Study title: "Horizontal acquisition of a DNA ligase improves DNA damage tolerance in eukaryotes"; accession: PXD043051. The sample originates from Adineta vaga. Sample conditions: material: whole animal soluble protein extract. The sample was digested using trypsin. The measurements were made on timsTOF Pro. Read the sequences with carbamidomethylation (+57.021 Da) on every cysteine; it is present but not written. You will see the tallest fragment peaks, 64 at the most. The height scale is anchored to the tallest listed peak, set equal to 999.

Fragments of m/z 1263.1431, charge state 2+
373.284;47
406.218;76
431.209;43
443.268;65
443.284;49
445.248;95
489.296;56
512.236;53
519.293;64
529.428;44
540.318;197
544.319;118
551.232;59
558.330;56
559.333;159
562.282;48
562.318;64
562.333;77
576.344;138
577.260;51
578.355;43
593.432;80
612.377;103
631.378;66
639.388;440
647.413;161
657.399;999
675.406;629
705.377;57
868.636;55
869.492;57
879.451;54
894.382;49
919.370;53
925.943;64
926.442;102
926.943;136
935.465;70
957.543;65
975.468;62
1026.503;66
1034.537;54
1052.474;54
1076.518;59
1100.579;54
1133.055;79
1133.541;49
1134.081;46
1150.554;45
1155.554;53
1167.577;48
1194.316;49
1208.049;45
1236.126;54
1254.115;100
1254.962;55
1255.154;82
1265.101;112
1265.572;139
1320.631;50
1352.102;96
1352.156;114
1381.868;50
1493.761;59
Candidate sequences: {"LFLTTVPNAFTGNDVTEWIMQK": 0.99}
PTMs: none; Calculated monoisotopic mass: 2524.2672 Da; Precursor error: +1.8 ppm; Matched intensity: 48%; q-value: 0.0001
Interpreted peaks: {"406.218": "y3", "431.209": "int. WIM", "519.293": "y4", "558.330": "b5-H2O", "576.344": "b5", "647.413": "a6", "657.399": "b6-H2O", "675.406": "b6", "705.377": "y5", "869.492": "b8-NH3", "925.943": "y16^2", "926.442": "y16^2 M+1", "926.943": "y16^2 M+2", "935.465": "y7", "957.543": "b9", "975.468": "y17^2", "1034.537": "y8", "1076.518": "y19^2", "1133.055": "y20^2", "1254.115": "precursor-H2O^2", "1320.631": "y11"}